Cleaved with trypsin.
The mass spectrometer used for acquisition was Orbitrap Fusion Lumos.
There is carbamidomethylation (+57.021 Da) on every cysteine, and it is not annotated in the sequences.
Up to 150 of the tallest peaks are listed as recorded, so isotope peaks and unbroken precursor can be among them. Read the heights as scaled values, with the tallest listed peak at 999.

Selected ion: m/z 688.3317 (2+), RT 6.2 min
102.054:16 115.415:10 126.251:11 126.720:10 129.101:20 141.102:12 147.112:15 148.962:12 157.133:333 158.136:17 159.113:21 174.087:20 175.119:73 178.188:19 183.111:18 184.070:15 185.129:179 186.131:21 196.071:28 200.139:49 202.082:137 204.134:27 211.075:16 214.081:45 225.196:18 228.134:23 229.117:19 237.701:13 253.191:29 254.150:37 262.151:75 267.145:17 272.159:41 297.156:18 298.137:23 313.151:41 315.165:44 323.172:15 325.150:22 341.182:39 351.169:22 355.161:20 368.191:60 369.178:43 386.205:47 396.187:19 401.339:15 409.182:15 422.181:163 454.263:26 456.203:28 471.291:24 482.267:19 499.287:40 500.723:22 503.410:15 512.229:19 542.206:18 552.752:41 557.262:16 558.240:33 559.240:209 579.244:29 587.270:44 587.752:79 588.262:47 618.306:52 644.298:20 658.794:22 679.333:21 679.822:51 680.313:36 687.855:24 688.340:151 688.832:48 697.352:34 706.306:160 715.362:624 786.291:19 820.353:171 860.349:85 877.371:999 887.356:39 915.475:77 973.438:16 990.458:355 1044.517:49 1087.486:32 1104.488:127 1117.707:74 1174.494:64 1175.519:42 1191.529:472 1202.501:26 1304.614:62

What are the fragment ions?
175.119 (y1) | 262.151 (y2) | 422.181 (y3) | 559.240 (y4) | 706.306 (y5) | 820.353 (y6) | 877.371 (y7) | 990.458 (y8) | 1104.488 (y9) | 552.752 (y9++) | 1191.529 (y10) | 1304.614 (y11) | 185.129 (b2) | 272.159 (b3) | 386.205 (b4) | 499.287 (b5) | 542.206 (y4-NH3) | 860.349 (y7-NH3) | 973.438 (y8-NH3) | 1087.486 (y9-NH3) | 1174.494 (y10-NH3) | 587.270 (y10-H2O++) | 587.752 (y10-NH3++) | 644.298 (y11-NH3++) | 254.150 (b3-H2O) | 368.191 (b4-H2O) | 369.178 (b4-NH3) | 482.267 (b5-NH3) | 157.133 (a2) | 471.291 (a5) | 679.333 (precursor-H2O++) | 679.822 (precursor-NH3++) | 174.087 (int. SN-CO) | 184.070 (int. SN-H2O) | 200.139 (int. NL-CO) | 202.082 (int. SN) | 228.134 (int. NL) | 297.156 (int. LSN-H2O) | 315.165 (int. LSN) | 158.136 (a2 iso1) | 186.131 (b2 iso1)

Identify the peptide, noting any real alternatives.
{"ALSNLGNFHCSR": 0.99}

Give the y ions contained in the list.
y1, y2, y3, y4, y5, y6, y7, y8, y9, y10 and y11.

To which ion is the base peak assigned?
m/z 877.371: y7, the last 7 residues (GNFHCSR), charge 1+.